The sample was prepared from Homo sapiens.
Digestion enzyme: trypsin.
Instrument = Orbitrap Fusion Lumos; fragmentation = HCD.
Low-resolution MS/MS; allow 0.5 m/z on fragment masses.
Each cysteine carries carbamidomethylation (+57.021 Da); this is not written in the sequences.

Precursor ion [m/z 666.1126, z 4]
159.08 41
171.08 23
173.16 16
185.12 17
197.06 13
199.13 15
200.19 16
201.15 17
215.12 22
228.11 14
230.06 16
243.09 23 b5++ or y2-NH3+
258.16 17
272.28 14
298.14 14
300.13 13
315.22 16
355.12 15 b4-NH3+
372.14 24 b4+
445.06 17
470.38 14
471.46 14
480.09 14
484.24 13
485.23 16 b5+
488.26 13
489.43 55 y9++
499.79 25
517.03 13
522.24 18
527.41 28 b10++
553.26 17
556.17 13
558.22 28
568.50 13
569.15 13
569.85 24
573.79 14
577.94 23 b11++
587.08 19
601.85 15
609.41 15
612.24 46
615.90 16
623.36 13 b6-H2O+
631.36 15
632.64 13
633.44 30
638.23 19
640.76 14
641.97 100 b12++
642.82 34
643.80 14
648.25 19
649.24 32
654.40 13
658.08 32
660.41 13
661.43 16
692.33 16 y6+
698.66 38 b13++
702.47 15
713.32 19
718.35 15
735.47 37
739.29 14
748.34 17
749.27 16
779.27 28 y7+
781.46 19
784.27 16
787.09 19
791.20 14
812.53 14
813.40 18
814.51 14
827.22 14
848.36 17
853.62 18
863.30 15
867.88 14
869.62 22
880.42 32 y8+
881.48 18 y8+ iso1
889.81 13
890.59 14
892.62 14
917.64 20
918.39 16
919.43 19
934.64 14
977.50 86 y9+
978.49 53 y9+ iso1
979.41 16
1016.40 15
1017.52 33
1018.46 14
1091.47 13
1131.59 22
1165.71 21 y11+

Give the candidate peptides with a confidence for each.
AGKDIRPSDITQITSTPTSSMLTIK
Assignment confidence: near certain
Other contenders: nothing close

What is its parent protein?
Titin (TTN, Q8WZ42), residues 21343 to 21367.